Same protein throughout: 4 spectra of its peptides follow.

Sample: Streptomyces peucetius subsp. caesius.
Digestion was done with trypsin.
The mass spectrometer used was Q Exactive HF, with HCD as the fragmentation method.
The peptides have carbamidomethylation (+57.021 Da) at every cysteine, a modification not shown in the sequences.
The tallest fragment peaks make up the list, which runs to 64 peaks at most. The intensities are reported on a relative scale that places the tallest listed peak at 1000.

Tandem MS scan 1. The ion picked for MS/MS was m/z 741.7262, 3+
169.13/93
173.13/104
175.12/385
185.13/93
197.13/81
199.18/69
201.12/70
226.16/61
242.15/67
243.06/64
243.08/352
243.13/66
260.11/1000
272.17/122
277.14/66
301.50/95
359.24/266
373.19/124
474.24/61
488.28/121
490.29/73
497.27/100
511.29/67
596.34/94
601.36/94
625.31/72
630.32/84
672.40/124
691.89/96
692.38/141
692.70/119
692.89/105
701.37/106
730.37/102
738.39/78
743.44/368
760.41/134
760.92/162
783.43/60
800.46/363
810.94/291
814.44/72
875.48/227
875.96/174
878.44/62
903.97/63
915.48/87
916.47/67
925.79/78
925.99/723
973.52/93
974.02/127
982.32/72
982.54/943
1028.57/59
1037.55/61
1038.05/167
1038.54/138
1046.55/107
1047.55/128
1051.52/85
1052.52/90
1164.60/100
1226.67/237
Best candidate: MQLTETHRPTLDQALEAIR
Chance of being right: 99%
Fragment matches: b2+ (260.11), y17++ (982.54), y16++ (925.99), y1+ (175.12), y7+ (800.46), b2-NH3+ (243.08), y14++ (810.94), y3+ (359.24), y11+ (1226.67), y15++ (875.48), y18-NH3++ (1038.05), y13++ (760.41), y17-NH3++ (974.02), b3+ (373.19), y6+ (672.40), y4+ (488.28), y18++ (1046.55), y12++ (691.89), y5+ (601.36), int. AL (185.13), y17-H2O++ (973.52), y8+ (915.48), int. QL (242.15), int. LE (243.13), b4+ (474.24), y18-H2O++ (1037.55), y7-NH3+ (783.43), y9+ (1028.57)

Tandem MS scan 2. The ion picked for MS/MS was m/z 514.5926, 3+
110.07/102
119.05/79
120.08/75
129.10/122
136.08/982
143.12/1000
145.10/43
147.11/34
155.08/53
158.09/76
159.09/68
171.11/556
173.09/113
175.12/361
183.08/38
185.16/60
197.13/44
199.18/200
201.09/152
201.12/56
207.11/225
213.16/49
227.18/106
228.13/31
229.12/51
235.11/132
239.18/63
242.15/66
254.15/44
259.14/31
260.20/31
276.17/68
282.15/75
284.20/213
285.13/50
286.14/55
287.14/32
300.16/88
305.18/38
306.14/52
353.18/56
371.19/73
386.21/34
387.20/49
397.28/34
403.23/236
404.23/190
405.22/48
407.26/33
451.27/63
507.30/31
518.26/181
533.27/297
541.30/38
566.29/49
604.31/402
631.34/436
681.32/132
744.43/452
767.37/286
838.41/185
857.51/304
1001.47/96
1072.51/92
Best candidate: GLEAVAYAYAEQTR
Chance of being right: 99%
Fragment matches: a2+ (143.12), Imm-Y (136.08), b2+ (171.11), y5+ (604.31), y1+ (175.12), y4+ (533.27), y6+ (767.37), int. AY-CO (207.11), y3+ (404.23), y7+ (838.41), int. EA (201.09), int. AY (235.11), int. EA-CO (173.09), y8+ (1001.47), y9+ (1072.51), b3+ (300.16), y1-NH3+ (158.09), b3-H2O+ (282.15), b4+ (371.19), y2+ (276.17), int. AVA (242.15), b4-H2O+ (353.18), int. AYA (306.14), y3-NH3+ (387.20), int. EA-H2O (183.08), b6+ (541.30), y3-H2O+ (386.21), y2-NH3+ (259.14)
Probably co-isolated: AVILLDVER, 2+, precursor 514.31. Ions: b3+ (284.20), b4+ (397.28), y3+ (403.23), y4+ (518.26), y5+ (631.34), y6+ (744.43), y7+ (857.51)

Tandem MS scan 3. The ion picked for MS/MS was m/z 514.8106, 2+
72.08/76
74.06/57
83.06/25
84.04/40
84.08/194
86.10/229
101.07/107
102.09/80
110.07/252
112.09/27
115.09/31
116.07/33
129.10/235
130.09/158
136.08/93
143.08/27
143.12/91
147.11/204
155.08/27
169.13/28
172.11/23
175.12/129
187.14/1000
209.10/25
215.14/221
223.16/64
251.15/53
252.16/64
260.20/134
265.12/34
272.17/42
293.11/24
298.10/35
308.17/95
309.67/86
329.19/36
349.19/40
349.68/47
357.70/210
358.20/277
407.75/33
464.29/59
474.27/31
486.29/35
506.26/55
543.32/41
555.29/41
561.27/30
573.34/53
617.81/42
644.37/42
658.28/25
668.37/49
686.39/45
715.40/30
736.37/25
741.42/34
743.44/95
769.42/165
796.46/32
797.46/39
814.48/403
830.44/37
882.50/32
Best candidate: TLATRPEIK
Chance of being right: 99%
Fragment matches: a2+ (187.14), y7+ (814.48), y1-H2O+ (129.10), Imm-L/I (86.10), b2+ (215.14), y1+ (147.11), Imm-K-NH3 (84.08), b7+ (769.42), y1-NH3+ (130.09), y2+ (260.20), y6+ (743.44), y8++ (464.29), a1+ (74.06), b5+ (543.32), Imm-E-H2O (84.04), y7-NH3+ (797.46), int. ATR (329.19), y4+ (486.29), a7+ (741.42), y7++ (407.75), y7-H2O+ (796.46), b8+ (882.50), Imm-R-NH3 (112.09)

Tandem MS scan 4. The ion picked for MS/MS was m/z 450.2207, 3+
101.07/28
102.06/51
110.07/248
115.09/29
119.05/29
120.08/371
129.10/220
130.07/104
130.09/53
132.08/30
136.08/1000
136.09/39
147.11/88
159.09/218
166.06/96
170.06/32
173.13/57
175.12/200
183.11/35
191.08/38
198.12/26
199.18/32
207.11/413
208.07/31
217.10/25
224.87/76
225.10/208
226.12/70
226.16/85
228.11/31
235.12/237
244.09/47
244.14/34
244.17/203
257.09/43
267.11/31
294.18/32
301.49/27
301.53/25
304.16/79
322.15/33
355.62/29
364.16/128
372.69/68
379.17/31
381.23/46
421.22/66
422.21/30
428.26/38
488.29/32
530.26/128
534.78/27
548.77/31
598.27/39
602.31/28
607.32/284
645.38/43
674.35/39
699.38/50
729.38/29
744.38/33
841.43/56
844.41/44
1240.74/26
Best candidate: AYWSPHPEHPK
Chance of being right: 99%
Fragment matches: Imm-Y (136.08), a2+ (207.11), y5+ (607.32), Imm-H (110.07), int. PH (235.12), y1-H2O+ (129.10), Imm-W (159.09), y2+ (244.17), int. HPE (364.16), y1+ (147.11), y2-H2O+ (226.16), y5++ (304.16), y6++ (372.69), y7++ (421.22), y7+ (841.43), y1-NH3+ (130.09), Imm-E (102.06), y3+ (381.23), int. PHPEH (598.27), int. SPH (322.15), y6+ (744.38), y9-H2O++ (548.77), int. EH (267.11), b2-H2O+ (217.10)

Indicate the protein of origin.
Phenylacetic acid degradation protein PaaN (paaN, A0ABY6I8R2).

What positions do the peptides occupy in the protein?
MQLTETHRPTLDQALEAIR (1-19), AYWSPHPEHPK (22-32), GLEAVAYAYAEQTR (152-165), TLATRPEIK (271-279).

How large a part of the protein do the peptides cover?
Residue count: 53 covered of 559 total (9%).